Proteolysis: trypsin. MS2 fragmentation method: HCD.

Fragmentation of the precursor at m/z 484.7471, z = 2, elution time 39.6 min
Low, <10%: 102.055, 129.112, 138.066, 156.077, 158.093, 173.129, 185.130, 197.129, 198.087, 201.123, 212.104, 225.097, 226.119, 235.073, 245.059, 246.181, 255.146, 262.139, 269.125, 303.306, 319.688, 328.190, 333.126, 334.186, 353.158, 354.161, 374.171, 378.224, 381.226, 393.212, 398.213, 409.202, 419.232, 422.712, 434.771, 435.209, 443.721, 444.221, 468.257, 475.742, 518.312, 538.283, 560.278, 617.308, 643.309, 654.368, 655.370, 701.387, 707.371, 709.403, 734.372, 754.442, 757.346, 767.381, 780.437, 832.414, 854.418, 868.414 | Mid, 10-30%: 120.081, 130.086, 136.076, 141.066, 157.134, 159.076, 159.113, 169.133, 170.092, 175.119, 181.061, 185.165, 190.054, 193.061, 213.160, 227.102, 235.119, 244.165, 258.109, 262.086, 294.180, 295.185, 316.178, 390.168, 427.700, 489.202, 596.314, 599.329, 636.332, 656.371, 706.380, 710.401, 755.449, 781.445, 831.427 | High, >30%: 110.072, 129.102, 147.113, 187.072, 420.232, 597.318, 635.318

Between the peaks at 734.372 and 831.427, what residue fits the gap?
A residue mass of 97.053, that of proline (P), matches the observed gap of 97.055.

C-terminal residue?
Lysine, i.e. K.

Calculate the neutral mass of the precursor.
With 1.00728 as the proton mass, (m/z − 1.00728) × 2 = 967.480 Da.

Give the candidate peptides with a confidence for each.
HPVPEFDK
Match confidence: 0.98

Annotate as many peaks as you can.
| m/z | ion |
|---|---|
| 147.113 | y1 |
| 262.139 | y2 |
| 734.372 | y6 |
| 831.427 | y7 |
| 235.119 | b2 |
| 334.186 | b3 |
| 560.278 | b5 |
| 129.102 | y1-H2O |
| 130.086 | y1-NH3 |
| 316.178 | b3-H2O |
| 475.742 | prec-H2O 2+ |
| 294.180 | int. PVP |
| 374.171 | int. PEF |
| 102.055 | immonium E |
| 110.072 | immonium H |
| 120.081 | immonium F |

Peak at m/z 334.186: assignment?
m/z 334.186 represents b3, namely the first 3 residues (HPV), charge 1+.